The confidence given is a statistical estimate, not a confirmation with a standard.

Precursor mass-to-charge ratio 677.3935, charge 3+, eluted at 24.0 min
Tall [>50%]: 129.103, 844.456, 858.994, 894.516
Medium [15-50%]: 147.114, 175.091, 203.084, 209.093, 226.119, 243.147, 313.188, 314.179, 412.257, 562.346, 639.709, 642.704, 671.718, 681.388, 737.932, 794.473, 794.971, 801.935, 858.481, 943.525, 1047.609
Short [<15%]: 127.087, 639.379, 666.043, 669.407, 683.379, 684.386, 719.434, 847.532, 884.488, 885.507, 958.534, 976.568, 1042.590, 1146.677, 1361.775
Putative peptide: NKAELISQVAEKTELTKK [high, 99%]
Modified residues: none
Theoretical neutral mass: 2029.1419 Da
Mass error: +8.2 ppm
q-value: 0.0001
Matched peaks: 147.114 = y1, 719.434 = y6, 847.532 = y7, 976.568 = y8, 1047.609 = y9, 1146.677 = y10, 1361.775 = y12, 681.388 = y12(2+), 737.932 = y13(2+), 794.473 = y14(2+), 858.994 = y15(2+), 894.516 = y16(2+), 639.379 = y17(3+), 243.147 = b2, 884.488 = b8, 129.103 = y1-H2O, 885.507 = y16-H2O(2+), 226.119 = b2-NH3, 671.718 = precursor-NH3(3+), 639.709 = y17(3+) iso1, 794.971 = y14(2+) iso1

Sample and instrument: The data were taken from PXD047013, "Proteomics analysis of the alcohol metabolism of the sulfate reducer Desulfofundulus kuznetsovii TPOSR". Sample species: Desulfofundulus sp. TPOSR. Sample details: strain: TPOSR (DSM 110707); genome: GCF_011393055.1; material: cells; treatment: lactate (20 mM) as electron donor; time: mid-exponential phase. Protein cleavage by trypsin. The mass spectrometer used was Orbitrap Exploris 480, with HCD as the fragmentation method.